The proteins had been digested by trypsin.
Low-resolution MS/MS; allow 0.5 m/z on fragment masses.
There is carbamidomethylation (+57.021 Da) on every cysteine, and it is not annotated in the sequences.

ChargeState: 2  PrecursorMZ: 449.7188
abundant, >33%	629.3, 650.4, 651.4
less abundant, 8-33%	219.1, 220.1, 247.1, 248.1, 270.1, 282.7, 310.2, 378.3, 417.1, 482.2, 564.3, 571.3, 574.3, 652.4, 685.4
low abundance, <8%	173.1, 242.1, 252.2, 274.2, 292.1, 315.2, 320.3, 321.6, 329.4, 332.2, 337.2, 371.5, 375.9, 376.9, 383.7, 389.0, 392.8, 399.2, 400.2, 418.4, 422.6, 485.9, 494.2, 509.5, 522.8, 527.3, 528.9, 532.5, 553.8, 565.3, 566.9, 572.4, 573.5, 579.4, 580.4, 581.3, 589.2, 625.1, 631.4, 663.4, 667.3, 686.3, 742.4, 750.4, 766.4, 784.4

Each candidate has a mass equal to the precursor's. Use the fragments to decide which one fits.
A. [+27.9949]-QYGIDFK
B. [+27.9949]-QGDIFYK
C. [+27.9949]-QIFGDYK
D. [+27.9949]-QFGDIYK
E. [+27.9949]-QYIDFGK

Candidate C. Per candidate, the matched b and y ions number 5 for A, 6 for B, 10 for C, 5 for D and 4 for E.

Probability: 85%
Explained peaks:
b2-H2O: 252.2
b2: 270.1
y2-H2O: 292.1
y2: 310.2
y5(2+): 315.2
b3-H2O: 399.2
b3-NH3: 400.2
b3: 417.1
y4: 482.2
b5-H2O: 571.3
b5: 589.2
y5: 629.3
y6: 742.4